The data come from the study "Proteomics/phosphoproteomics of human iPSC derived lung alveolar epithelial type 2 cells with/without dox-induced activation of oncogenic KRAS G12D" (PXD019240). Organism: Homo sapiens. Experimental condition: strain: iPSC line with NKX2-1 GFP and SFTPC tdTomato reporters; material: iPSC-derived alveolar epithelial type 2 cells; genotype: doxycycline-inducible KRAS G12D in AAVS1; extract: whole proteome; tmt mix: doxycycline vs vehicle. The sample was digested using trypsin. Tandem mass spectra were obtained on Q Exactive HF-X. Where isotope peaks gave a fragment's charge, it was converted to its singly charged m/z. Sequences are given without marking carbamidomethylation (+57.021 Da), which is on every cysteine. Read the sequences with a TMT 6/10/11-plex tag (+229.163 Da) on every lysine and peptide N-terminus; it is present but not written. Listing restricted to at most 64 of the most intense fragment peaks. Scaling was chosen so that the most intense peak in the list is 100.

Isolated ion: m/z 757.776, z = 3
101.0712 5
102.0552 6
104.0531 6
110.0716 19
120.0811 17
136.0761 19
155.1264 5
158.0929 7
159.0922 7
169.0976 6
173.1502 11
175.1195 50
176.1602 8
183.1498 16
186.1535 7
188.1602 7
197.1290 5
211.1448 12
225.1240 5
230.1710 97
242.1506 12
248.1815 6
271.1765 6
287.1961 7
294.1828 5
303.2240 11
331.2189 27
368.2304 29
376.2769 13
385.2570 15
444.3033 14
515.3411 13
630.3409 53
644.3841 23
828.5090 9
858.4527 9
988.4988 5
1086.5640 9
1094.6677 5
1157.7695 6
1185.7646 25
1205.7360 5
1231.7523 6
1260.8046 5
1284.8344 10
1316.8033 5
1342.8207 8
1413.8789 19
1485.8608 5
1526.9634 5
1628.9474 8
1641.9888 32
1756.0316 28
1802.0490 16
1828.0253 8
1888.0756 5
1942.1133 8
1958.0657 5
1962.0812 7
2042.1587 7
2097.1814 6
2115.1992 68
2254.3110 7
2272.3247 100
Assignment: TLAEIAKVELDNMPLR
Confidence: 0.99
Mods: only the fixed ones
Formula: C95[13C]8H177N23[15N]2O29S
Matched intensity: 55%
Backbone bonds with an ion: 13 of 15
Source protein: Non-POU domain-containing octamer-binding protein (NONO, Q15233)
Species: Homo sapiens
Measured neutral mass: 2270.306 Da
Peak assignments:
101.0712 5 ?
102.0552 6 E immonium
104.0531 6 M immonium
110.0716 19 ?
120.0811 17 ?
136.0761 19 ?
155.1264 5 ?
158.0929 7 y_1-NH3
159.0922 7 ?
169.0976 6 ?
173.1502 11 ?
175.1195 50 y_1
176.1602 8 ?
183.1498 16 internal PL-CO
186.1535 7 ?
188.1602 7 ?
197.1290 5 ?
211.1448 12 internal PL
225.1240 5 ?
230.1710 97 tag ion
242.1506 12 ?
248.1815 6 ?
271.1765 6 y_2-NH3
287.1961 7 ?
294.1828 5 ?
303.2240 11 a_1
331.2189 27 b_1
368.2304 29 y_3-NH3
376.2769 13 ?
385.2570 15 y_3
444.3033 14 b_2
515.3411 13 b_3
630.3409 53 y_5
644.3841 23 b_4
828.5090 9 b_6
858.4527 9 y_7
988.4988 5 ?
1086.5640 9 y_9
1094.6677 5 ?
1157.7695 6 a_7
1185.7646 25 b_7
1205.7360 5 ?
1231.7523 6 ?
1260.8046 5 ?
1284.8344 10 b_8
1316.8033 5 ?
1342.8207 8 ?
1413.8789 19 b_9
1485.8608 5 ?
1526.9634 5 b_10
1628.9474 8 ?
1641.9888 32 b_11
1756.0316 28 b_12
1802.0490 16 ?
1828.0253 8 y_14
1888.0756 5 ?
1942.1133 8 ?
1958.0657 5 ?
1962.0812 7 ?
2042.1587 7 ?
2097.1814 6 ?
2115.1992 68 ?
2254.3110 7 ?
2272.3247 100 ?